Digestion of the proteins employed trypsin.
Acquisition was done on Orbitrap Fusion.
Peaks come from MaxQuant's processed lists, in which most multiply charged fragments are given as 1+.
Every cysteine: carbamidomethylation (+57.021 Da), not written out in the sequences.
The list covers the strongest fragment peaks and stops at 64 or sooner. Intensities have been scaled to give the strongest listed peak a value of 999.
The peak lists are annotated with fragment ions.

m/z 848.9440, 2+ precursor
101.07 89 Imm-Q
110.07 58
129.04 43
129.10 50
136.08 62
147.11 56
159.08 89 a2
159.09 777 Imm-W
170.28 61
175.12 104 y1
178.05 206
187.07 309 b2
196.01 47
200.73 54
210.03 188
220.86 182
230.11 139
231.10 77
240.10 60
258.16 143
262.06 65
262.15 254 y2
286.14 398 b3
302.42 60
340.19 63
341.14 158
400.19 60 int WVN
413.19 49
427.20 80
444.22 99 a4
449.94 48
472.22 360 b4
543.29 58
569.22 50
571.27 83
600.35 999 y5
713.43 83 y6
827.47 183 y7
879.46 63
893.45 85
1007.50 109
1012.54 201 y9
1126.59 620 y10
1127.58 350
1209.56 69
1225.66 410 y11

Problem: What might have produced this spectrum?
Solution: GEVWVNGQNLPQLSR (confidence 0.99)

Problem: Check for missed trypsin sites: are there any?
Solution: There are none.

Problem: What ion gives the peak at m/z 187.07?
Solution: m/z 187.07 is identified as b2, representing the first 2 residues (GE), charge 1+.

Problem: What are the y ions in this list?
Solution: y1, y2, y5, y6, y7, y9, y10 and y11.